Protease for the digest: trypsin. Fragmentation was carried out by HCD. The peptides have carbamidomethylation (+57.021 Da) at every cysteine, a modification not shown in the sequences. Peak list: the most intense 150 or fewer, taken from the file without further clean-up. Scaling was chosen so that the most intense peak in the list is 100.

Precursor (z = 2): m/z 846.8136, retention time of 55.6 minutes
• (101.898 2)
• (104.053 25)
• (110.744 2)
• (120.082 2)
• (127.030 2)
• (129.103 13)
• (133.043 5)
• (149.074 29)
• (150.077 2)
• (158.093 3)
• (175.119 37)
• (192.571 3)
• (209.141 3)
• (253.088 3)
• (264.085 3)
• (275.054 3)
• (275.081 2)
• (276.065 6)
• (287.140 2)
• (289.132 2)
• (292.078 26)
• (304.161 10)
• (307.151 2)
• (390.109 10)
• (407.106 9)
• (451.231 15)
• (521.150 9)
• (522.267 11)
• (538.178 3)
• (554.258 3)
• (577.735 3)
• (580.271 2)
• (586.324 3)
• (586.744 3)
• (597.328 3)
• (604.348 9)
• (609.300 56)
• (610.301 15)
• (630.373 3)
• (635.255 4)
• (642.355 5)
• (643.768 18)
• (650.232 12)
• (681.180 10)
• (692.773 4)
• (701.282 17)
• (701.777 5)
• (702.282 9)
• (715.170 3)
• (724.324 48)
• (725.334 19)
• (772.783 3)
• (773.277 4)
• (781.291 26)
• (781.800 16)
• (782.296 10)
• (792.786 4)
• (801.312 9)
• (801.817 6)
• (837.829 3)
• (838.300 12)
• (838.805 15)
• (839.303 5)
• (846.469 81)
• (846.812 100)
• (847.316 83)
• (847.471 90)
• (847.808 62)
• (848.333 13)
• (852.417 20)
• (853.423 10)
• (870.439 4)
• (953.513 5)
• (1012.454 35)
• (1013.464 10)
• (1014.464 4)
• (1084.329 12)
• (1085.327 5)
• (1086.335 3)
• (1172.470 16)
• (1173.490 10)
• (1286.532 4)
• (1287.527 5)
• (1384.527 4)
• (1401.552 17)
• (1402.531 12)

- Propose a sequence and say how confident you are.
  MCDNCCKDSAFER
Confidence: almost certain
Not ruled out: none in contention

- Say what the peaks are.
  104.053 imm. M, 120.082 imm. F, 133.043 imm. C(cam), 158.093 y1-17, 175.119 y1, 264.085 a2, 275.081 int(NC), 276.065 int(CD), 289.132 int(CK), 292.078 b2, 304.161 y2, 390.109 int(CDN), 407.106 b3, 451.231 y3, 521.150 b4, 522.267 y4, 577.735 y9-18^2, 586.744 y9^2, 609.300 y5, 610.301 y5 iso1, 635.255 y10-17^2, 643.768 y10^2, 681.180 b5, 692.773 y11-17^2, 701.282 y11^2, 724.324 y6, 725.334 y6 iso1, 772.783 y12-17^2, 781.291 y12^2, 781.800 y12^2 iso1, 782.296 y12^2 iso2, 838.300 precursor-17^2, 838.805 precursor-17^2 iso1, 839.303 precursor-17^2 iso2, 846.812 precursor^2, 847.316 precursor^2 iso1, 852.417 y7, 853.423 y7 iso1, 1012.454 y8, 1013.464 y8 iso1, 1014.464 y8 iso2, 1084.329 b8, 1085.327 b8 iso1, 1086.335 b8 iso2, 1172.470 y9, 1286.532 y10, 1287.527 y10 iso1, 1384.527 y11-17, 1401.552 y11